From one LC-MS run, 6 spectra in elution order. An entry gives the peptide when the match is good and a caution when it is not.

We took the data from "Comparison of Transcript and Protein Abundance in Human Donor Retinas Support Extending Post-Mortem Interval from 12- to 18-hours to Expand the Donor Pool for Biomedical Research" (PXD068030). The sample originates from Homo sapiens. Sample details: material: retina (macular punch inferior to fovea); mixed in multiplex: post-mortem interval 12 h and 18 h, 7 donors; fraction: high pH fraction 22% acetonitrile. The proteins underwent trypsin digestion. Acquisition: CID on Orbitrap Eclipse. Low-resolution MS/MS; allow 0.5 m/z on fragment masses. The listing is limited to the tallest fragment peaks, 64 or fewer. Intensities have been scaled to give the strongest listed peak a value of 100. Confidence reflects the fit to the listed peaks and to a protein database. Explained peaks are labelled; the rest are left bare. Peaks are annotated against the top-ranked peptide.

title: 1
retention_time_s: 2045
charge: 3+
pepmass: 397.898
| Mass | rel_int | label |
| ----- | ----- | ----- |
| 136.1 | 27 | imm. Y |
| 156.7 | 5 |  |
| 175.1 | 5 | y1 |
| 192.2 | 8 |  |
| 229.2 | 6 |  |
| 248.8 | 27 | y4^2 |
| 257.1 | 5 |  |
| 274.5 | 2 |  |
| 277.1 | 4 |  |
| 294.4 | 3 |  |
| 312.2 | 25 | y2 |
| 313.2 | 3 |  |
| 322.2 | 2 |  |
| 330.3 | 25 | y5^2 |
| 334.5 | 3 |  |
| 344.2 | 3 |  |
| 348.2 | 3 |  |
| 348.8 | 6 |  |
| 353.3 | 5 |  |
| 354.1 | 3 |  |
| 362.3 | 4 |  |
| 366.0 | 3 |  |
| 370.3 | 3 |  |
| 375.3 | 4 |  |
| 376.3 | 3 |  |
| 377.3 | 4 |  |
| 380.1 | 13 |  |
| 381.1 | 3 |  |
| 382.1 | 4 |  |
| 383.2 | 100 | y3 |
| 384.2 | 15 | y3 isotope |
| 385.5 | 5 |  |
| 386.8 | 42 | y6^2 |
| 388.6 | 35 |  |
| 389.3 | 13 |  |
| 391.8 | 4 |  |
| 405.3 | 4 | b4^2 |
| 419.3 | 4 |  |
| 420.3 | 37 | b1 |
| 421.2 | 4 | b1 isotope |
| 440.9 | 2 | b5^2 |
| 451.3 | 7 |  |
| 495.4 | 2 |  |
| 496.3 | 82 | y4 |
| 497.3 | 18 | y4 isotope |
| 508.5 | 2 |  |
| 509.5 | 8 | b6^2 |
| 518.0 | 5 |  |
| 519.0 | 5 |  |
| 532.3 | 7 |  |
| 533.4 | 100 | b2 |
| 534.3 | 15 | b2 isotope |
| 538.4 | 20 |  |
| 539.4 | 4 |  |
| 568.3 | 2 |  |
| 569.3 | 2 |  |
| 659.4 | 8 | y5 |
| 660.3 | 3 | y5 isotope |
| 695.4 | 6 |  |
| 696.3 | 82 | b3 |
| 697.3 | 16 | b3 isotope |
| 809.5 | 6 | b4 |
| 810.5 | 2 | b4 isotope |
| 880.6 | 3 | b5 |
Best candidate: (+304.21)-DIYLAHR, 99%
Monoisotopic mass: 1190.6732 Da

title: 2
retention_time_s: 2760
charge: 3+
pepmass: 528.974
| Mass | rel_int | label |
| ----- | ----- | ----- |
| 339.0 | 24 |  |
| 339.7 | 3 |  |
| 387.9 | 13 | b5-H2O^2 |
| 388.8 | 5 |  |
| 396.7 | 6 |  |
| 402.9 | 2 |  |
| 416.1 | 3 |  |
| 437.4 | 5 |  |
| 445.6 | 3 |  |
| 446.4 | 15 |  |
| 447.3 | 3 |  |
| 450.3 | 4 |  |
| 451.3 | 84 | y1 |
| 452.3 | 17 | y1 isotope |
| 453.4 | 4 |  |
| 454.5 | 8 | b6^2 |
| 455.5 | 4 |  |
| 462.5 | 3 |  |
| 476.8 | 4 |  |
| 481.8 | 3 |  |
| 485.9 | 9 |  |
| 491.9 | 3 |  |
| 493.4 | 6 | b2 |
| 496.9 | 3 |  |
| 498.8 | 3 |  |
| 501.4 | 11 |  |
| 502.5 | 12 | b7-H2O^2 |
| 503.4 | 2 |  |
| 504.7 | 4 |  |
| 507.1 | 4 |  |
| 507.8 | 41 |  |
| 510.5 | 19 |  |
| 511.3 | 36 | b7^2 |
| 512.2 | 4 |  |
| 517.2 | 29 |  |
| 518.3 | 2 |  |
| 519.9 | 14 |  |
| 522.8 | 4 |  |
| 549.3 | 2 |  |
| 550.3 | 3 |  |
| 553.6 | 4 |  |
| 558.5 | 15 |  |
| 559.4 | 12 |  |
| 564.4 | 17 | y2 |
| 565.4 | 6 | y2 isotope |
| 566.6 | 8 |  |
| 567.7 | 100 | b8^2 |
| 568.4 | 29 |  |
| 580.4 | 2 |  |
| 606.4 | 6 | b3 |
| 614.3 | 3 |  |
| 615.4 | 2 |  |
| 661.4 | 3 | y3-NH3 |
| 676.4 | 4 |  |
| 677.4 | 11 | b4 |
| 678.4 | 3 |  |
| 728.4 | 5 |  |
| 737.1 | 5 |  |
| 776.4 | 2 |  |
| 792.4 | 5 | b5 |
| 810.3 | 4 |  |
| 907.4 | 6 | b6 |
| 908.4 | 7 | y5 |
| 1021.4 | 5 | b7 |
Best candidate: (+304.21)-TSLADDNLK(+304.21), 99%
Monoisotopic mass: 1583.9016 Da

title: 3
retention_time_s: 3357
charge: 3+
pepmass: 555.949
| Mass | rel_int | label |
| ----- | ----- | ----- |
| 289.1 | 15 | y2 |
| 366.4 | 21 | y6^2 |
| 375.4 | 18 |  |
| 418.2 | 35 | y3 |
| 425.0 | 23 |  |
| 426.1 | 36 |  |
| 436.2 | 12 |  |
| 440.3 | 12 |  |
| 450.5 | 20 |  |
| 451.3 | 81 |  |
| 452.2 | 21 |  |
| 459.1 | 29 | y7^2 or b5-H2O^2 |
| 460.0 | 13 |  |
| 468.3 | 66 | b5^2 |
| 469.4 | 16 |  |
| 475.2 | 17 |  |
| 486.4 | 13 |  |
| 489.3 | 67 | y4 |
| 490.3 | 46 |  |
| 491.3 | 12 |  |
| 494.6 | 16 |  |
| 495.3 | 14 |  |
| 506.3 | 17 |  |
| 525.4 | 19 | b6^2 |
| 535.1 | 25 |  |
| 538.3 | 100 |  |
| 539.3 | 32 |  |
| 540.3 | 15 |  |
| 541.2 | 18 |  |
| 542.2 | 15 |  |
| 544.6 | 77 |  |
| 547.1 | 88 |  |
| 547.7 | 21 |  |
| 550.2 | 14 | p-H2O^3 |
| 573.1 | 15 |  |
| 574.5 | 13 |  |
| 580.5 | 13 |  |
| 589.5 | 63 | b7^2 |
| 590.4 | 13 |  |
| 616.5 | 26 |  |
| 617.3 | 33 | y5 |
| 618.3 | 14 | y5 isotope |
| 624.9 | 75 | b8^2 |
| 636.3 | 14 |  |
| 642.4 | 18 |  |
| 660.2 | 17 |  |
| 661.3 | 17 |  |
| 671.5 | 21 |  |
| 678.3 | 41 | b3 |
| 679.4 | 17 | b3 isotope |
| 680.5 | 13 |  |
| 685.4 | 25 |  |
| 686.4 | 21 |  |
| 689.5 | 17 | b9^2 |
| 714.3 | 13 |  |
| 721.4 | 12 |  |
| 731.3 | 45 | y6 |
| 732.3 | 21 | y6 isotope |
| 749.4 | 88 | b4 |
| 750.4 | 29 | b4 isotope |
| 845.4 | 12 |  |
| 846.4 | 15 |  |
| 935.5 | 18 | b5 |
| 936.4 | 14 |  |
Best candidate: (+304.21)-ELMAWNQAENR, 99%
Monoisotopic mass: 1664.8265 Da

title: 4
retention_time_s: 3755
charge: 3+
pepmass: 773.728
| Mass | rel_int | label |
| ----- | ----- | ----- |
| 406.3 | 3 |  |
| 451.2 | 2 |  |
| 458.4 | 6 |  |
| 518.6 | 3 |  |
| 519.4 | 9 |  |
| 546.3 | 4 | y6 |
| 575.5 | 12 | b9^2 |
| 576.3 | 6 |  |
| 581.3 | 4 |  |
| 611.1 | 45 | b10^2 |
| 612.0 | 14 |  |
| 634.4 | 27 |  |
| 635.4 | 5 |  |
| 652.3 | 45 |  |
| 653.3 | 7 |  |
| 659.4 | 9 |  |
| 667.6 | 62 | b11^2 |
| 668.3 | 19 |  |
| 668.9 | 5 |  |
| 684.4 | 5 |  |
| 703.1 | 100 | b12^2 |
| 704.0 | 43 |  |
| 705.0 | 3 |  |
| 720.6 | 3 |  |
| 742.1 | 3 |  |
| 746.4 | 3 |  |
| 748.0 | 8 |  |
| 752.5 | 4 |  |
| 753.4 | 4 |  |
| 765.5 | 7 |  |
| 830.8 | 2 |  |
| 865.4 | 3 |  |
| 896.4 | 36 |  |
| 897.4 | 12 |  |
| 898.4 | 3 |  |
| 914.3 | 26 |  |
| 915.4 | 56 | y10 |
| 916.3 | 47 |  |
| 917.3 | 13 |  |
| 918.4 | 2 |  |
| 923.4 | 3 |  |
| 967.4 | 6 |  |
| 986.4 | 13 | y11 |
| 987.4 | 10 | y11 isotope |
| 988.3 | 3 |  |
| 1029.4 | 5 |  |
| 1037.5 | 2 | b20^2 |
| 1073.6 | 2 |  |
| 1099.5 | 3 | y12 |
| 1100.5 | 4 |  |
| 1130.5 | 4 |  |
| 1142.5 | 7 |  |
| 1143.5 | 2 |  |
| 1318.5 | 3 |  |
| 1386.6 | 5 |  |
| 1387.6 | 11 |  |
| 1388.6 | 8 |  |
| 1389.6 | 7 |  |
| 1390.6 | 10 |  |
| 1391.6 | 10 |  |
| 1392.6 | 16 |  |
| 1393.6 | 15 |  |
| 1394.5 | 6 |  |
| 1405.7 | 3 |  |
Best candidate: (+304.21)-GSGDVC(+57.02)GVLALAPGTNAGDGAR, 60%

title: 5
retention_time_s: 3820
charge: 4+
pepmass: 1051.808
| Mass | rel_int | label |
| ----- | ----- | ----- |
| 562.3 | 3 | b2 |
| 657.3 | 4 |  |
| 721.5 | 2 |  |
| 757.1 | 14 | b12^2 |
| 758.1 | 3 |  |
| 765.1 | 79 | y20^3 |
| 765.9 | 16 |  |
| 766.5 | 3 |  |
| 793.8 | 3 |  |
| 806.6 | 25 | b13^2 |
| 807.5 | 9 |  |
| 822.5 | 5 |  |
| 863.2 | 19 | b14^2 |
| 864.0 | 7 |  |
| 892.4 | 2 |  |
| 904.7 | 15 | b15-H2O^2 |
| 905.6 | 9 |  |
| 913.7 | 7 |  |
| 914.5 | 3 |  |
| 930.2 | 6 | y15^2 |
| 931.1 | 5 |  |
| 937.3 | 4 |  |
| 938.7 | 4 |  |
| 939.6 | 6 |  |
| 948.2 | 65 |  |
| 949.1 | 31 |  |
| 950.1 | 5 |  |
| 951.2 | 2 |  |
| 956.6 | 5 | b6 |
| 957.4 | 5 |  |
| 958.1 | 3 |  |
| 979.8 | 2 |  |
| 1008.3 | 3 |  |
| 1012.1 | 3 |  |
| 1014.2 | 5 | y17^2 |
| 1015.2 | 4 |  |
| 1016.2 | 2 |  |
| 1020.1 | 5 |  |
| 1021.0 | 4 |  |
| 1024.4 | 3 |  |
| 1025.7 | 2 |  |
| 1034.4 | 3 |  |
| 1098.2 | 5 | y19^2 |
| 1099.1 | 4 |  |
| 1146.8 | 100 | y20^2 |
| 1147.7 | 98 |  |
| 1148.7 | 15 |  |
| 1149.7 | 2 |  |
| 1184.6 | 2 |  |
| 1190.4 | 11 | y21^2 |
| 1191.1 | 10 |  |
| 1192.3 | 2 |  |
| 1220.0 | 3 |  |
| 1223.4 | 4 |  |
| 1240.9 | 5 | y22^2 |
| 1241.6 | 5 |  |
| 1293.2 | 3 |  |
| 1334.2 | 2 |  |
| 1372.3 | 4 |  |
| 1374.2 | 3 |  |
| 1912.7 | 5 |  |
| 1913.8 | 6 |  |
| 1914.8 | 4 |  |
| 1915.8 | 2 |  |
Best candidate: (+304.21)-EQPPAETPTDAAVLTSPPAPAPPVTPSK(+304.21)PMAGTTDR, 60%

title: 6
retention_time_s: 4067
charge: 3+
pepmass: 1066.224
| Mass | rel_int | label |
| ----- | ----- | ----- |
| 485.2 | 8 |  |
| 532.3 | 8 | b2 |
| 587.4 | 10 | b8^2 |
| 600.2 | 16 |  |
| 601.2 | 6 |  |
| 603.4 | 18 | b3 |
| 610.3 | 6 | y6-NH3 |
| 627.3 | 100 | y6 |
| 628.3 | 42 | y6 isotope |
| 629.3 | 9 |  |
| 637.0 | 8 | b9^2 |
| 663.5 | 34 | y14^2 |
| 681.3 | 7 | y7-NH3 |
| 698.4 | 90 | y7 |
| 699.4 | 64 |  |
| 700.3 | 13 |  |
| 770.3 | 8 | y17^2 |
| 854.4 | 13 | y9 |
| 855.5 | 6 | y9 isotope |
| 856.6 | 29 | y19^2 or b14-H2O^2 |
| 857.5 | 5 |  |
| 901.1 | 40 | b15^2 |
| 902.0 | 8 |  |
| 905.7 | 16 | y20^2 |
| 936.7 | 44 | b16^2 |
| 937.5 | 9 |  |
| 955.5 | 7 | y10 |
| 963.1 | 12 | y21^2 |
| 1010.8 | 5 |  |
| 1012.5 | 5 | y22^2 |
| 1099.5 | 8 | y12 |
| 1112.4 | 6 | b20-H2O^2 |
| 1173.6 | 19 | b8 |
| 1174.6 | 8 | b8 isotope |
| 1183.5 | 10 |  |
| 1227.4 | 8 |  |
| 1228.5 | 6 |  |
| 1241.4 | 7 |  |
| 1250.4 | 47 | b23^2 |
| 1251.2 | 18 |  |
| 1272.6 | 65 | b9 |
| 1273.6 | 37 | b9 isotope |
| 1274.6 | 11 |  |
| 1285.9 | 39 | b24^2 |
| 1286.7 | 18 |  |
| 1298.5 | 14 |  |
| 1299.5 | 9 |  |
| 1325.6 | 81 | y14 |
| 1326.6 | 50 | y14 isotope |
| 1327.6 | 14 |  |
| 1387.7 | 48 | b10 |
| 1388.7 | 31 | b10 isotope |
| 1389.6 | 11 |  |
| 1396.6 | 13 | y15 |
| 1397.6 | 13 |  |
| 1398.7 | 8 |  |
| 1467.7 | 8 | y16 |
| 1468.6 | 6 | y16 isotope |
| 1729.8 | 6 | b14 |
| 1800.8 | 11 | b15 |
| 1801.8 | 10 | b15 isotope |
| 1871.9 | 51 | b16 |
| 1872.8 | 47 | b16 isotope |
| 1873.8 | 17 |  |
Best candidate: (+304.21)-QVAPTC(+57.02)LVVDPSSAAAPEGSTGVAPGALNR, 99%
Monoisotopic mass: 3195.6519 Da